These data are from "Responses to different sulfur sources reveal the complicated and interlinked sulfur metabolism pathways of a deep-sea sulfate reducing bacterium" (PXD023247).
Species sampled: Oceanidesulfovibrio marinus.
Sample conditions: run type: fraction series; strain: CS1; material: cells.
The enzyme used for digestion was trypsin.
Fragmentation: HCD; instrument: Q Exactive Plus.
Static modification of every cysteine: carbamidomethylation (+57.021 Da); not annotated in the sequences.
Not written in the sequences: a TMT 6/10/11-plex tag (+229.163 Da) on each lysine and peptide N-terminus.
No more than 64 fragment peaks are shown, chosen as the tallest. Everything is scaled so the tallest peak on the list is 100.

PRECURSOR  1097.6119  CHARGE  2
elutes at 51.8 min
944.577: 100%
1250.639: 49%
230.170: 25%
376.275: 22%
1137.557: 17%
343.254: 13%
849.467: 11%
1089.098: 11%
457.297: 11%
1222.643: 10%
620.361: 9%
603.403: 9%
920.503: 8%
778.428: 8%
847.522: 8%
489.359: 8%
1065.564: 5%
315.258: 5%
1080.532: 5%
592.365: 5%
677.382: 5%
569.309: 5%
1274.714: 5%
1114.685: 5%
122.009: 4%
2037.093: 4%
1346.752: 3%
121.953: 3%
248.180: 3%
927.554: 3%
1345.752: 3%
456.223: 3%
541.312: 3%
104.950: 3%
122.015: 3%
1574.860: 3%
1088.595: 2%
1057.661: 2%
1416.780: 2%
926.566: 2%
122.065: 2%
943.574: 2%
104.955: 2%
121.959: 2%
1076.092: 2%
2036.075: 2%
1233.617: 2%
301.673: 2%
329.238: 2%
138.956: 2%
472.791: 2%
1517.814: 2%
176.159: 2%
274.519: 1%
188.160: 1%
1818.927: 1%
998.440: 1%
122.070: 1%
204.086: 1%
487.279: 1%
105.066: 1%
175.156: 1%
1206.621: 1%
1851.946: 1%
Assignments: 376.275 [y1 +K] | 489.359 [y2 +L] | 603.403 [y3 +N] | 847.522 [y5 +PF] | 944.577 [y6 +P] | 1057.661 [y7 +I] | 1114.685 [y8 +G] | 1274.714 [y9 +C] | 1345.752 [y10 +A] | 1416.780 [y11 +A] | 1574.860 [y13 +GT] | 1851.946 [y15 +NY] | 343.254 [b1 +L] | 457.297 [b2 +N] | 620.361 [b3 +Y] | 677.382 [b4 +G] | 778.428 [b5 +T] | 849.467 [b6 +A] | 920.503 [b7 +A] | 1080.532 [b8 +C] | 1137.557 [b9 +G] | 1250.639 [b10 +I] | 1818.927 [b15] | 927.554 [y6-NH3] | 1233.617 [b10-NH3] | 315.258 [a1] | 592.365 [a3] | 1222.643 [a10] | 1088.595 [precursor-H2O++] | 1089.098 [precursor-NH3++] | 456.223 [PPFN internal] | 569.309 [PPFNL internal] | 230.170 [cleaved tag] | 1346.752 [y10 iso1]
Assignment: LNYGTAACGIPPFNLK
How sure: 99%
Error: +3.2 ppm
Explained intensity: 86%
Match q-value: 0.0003
Observed mass: 2193.209 Da
Stretches of unproven order: P12-F13